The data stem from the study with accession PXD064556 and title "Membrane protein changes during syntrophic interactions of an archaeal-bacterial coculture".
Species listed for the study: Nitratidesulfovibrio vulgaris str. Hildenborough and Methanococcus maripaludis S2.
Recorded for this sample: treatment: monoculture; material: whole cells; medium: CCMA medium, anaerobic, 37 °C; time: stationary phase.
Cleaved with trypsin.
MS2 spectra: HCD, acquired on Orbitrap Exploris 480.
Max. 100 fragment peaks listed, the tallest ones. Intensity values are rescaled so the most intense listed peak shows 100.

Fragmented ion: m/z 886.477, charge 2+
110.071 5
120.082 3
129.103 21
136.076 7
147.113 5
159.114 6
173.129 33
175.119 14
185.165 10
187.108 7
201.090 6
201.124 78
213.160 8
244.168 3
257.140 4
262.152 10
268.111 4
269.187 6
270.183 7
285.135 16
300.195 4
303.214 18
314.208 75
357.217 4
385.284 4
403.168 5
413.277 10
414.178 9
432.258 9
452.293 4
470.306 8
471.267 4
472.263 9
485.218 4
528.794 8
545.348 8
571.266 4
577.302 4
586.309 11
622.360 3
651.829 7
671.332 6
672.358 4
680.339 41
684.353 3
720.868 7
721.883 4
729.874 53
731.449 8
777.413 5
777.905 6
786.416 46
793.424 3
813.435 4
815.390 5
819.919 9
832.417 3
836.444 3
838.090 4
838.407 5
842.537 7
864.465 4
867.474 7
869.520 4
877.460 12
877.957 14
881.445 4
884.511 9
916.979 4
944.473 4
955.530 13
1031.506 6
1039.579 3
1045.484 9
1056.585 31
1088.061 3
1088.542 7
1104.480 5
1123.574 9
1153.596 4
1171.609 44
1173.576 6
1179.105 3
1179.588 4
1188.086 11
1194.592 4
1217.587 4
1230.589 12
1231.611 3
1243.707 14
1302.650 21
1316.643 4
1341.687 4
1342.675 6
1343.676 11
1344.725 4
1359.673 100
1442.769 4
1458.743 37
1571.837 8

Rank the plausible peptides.
TVIVGMDTAH[Oxidation]SVLEKR
Estimated confidence: 99%

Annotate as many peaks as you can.
Imm-H (110.071); int(SV-CO) (159.114); a2 (173.129); y1 (175.119); int(VI-CO) (185.165); int(SV) (187.108); b2 (201.124); int(VI) (213.160); int(IVG) (270.183); int(SVL) (300.195); y2 (303.214); b3 (314.208); a4 (385.284); int(VGMD) (403.168); b4 (413.277); y3 (432.258); b5-H2O (452.293); y9(2+) (528.794); y4 (545.348); y10-H2O(2+) (577.302); y10(2+) (586.309); y11(2+) (651.829); y12-H2O(2+) (671.332); y12(2+) (680.339); y13-H2O(2+) (720.868); y13(2+) (729.874); y6 (731.449); y14-H2O(2+) (777.413); y14-NH3(2+) (777.905); y14(2+) (786.416); y7-NH3 (867.474); prec-NH3(2+) (877.957); y8 (955.530); y9 (1056.585); y10-H2O (1153.596); y10 (1171.609); y11 (1302.650); y12 (1359.673); y13 (1458.743); y14 (1571.837)

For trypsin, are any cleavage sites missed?
1 in total, after K15.

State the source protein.
Methyl-coenzyme M reductase subunit alpha (mcrA, Q6LWZ5, Methanococcus maripaludis), residues 108 to 123.

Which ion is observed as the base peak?
m/z 1359.673 is due to y12, that is, the last 12 residues (GMDTAHSVLEKR), charge 1+.

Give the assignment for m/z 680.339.
Ion: y12(2+). m/z: 680.339. Corresponds to the last 12 residues (GMDTAHSVLEKR), charge 2+.